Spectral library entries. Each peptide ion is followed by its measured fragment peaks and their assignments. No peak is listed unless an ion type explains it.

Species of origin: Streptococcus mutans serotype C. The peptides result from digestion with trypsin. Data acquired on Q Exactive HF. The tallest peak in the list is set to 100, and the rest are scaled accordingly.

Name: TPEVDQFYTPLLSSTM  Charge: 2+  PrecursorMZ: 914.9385
136.076 46 immonium Y
150.058 45 y(1)
171.076 18 ST-18 internal
183.149 78 PL-28 internal
189.087 32 ST internal
199.108 31 b(2)
201.124 50 LS internal
211.144 83 PL internal
227.102 16 PE internal
233.096 35 y(2)-18
251.105 77 y(2)
320.129 31 y(3)-18
324.229 46 PLL internal
326.172 37 PEV internal
328.150 36 b(3)
411.259 30 PLLS internal
427.217 17 b(4)
441.198 34 PEVD internal
542.243 36 b(5)
569.254 15 PEVDQ internal
670.308 47 b(6)
748.384 38 y(7)
799.360 16 b(7)-18
817.367 63 b(7)
962.427 35 b(8)-18
980.430 41 b(8)
1063.475 100 b(9)-18
1081.479 78 b(9)
1291.618 39 b(11)
ID confidence: confident, 99%